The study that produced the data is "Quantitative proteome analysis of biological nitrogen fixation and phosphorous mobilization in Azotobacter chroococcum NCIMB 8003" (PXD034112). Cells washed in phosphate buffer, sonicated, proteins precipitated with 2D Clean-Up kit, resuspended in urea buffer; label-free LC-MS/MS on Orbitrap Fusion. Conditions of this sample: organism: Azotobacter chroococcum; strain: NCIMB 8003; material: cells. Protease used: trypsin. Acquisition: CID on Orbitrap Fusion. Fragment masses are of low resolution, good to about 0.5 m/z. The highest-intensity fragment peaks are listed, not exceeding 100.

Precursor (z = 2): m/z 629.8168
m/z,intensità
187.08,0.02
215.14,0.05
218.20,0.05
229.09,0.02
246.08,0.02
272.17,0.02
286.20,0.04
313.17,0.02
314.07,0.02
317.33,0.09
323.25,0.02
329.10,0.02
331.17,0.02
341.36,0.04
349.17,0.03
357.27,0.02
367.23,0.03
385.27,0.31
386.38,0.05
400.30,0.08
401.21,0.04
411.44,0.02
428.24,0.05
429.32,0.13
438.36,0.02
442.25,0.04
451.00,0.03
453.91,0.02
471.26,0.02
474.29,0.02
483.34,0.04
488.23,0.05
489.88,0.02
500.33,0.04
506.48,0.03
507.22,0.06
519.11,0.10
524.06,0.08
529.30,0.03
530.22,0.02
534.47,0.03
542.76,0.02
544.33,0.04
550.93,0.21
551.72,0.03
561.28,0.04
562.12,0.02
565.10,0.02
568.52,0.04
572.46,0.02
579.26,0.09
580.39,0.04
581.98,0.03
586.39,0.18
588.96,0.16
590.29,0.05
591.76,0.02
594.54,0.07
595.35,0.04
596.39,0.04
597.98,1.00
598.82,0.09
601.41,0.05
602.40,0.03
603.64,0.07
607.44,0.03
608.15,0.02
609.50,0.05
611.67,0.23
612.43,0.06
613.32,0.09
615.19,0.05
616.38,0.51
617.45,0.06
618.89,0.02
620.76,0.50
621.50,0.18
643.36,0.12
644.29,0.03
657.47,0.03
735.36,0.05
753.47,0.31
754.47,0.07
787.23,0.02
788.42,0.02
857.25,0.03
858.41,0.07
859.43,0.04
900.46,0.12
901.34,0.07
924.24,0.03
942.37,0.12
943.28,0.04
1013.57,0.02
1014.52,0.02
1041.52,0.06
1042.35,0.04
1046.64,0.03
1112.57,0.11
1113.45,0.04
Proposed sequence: GTSLM[Oxidation]HPSDVAK
Probability: 99%
Molecular formula: C52H87N15O19S
Calculated mass: 1257.6023 Da
Cleavages seen: 7 of 11
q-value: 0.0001
Peak assignments:
317.33: y3
616.38: y6
753.47: y7
900.46: y8
550.93: y10 2+
643.36: b6
942.37: b9
1041.52: b10
1112.57: b11
488.23: b5-H2O
620.76: parent-H2O 2+
617.45: y6 isotope
644.29: b6 isotope
754.47: y7 isotope
901.34: y8 isotope
943.28: b9 isotope
1042.35: b10 isotope
1113.45: b11 isotope